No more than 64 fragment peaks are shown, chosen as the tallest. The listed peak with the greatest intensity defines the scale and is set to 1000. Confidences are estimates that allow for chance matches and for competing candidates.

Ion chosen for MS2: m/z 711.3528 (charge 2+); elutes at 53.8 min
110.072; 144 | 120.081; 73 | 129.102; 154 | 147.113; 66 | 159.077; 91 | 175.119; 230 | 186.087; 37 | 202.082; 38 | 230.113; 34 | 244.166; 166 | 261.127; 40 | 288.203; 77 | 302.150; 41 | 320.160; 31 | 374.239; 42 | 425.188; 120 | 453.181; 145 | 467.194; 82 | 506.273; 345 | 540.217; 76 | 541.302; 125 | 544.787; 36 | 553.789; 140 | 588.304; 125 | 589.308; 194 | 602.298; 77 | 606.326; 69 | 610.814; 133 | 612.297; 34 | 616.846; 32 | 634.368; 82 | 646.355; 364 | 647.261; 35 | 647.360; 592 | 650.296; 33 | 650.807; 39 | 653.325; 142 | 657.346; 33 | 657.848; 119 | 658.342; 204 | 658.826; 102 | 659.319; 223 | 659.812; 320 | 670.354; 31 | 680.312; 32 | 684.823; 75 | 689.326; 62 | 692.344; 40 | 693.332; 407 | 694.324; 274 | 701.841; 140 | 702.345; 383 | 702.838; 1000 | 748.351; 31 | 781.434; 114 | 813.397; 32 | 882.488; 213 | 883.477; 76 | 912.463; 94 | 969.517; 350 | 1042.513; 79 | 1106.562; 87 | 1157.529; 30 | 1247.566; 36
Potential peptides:
#1 NSNHSTFKPYAR: 99%
Explained intensity: 43%; Backbone bonds with an ion: 8 of 11; Neutral mass: 1420.691 Da; Residues whose order the peaks leave open: N1-S2, P9-A11
Identified fragments: 702.838 = precursor-NH3 2+; 702.345 = precursor-H2O 2+; 969.517 = y8; 506.273 = y4; 175.119 = y1; 882.488 = y7; 453.181 = b4; 110.072 = imm(H); 553.789 = y9 2+; 610.814 = y10 2+; 425.188 = a4; 781.434 = y6; 1106.562 = y9; 634.368 = y5; 602.298 = y10-NH3 2+; 540.217 = b5; 120.081 = imm(F); 202.082 = b2; 544.787 = y9-H2O 2+; 1247.566 = b11

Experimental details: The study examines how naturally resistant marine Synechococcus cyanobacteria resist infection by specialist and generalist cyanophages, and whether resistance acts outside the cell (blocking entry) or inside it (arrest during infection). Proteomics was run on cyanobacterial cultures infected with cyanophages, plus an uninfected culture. Sample conditions: organism: Synechococcus; treatment: cyanophage infection. The protease here was trypsin. These are HCD spectra acquired on Q Exactive.